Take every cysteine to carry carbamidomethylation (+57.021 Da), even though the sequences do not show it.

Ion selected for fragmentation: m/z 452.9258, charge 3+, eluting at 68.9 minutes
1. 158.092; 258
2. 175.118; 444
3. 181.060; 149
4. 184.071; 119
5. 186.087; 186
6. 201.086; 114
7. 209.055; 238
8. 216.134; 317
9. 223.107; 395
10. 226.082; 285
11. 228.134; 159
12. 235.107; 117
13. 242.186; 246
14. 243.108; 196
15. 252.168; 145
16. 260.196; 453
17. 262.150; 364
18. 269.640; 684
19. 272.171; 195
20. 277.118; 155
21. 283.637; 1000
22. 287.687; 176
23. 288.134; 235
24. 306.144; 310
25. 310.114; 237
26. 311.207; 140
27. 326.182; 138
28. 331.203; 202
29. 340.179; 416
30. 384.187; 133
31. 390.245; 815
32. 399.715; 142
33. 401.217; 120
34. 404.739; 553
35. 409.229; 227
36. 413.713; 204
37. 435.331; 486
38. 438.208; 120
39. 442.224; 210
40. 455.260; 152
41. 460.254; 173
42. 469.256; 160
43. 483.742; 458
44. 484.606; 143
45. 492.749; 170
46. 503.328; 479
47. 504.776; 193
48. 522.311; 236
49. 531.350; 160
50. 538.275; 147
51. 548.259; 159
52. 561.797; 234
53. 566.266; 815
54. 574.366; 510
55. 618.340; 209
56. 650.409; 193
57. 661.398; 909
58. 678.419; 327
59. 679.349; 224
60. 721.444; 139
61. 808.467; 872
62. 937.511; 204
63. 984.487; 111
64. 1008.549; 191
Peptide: GAKGN(+0.98)HLFGTLKL
Conf.: high, 95%
Modifications: deamidation on N5 | Chemical formula: C62H101N17O17 | Intensity explained: 32% | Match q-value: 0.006 | Neutral mass: 1355.756 Da | Residues whose order the peaks leave open: G1-H6, K12-L13
Interpreted peaks: 260.196 y2 | 531.350 y5 | 678.419 y6 | 566.266 b6 | 283.637 b6^2+ | 679.349 b7 | 340.179 b7^2+ | 413.713 b8^2+ | 442.224 b9^2+ | 984.487 b10 | 492.749 b10^2+ | 242.186 y2-H2O | 548.259 b6-H2O | 483.742 b10-H2O^2+ | 538.275 a6 | 288.134 int FGT-H2O | 306.144 int FGT | 310.114 int GN(+0.98)H | 438.208 int KGN(+0.98)H

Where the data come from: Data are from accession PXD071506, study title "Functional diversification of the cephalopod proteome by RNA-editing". Species in the dataset: Homo sapiens and Doryteuthis pealeii. Proteolytic enzyme: trypsin. Run on Orbitrap Exploris 480, fragmented with HCD.